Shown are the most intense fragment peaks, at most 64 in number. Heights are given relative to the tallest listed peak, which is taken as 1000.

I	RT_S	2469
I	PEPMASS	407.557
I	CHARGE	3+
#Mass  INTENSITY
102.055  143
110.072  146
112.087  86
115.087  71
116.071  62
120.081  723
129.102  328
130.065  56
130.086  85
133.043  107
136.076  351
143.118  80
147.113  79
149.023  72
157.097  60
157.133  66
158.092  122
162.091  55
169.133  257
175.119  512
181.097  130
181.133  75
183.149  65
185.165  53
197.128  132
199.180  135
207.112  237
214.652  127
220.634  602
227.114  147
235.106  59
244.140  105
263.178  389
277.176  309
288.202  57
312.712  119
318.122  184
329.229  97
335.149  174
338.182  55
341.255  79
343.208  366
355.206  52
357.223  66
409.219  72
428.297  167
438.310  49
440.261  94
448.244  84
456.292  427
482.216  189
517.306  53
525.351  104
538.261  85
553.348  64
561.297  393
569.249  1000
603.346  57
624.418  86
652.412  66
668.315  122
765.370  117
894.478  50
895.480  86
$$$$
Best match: VSRIPVSFC[Carbamidomethyl]R
Assignment confidence: 0.99
Modifications: carbamidomethylation on C9 | Theoretical neutral mass: 1219.6496 Da | Cleavages seen: 8 of 9 | Protein: Leucine-rich repeat and calponin homology domain-containing protein 4 (LRCH4, O75427) | Residues: 216-225 | Protein's organism: Homo sapiens | Observed mass: 1219.649 Da | Order taken from the database: S2-R3
Peak labels:
| m/z | ion |
|---|---|
| 112.087 | imm(R-NH3) |
| 120.081 | imm(F) |
| 133.043 | imm(C(cam)) |
| 158.092 | y1-NH3 |
| 169.133 | int. PV-CO |
| 175.119 | y1 |
| 197.128 | int. PV |
| 207.112 | int. SF-CO |
| 235.106 | int. SF |
| 244.140 | int. SR |
| 277.176 | b5 2+ |
| 318.122 | y2-NH3 |
| 335.149 | y2 |
| 343.208 | b3 |
| 357.223 | int. SRI |
| 428.297 | a4 |
| 456.292 | b4 |
| 482.216 | y3 |
| 525.351 | a5 |
| 553.348 | b5 |
| 561.297 | y9 2+ |
| 569.249 | y4 |
| 624.418 | a6 |
| 652.412 | b6 |
| 668.315 | y5 |
| 765.370 | y6 |

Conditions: Species of origin: Homo sapiens. Conditions of this sample: material: peripheral blood mononuclear cells; treatment: untreated control; extract: nuclear proteins; method: Q Exactive LC-MS/MS. The protease used was trypsin. Method used for fragmentation: HCD.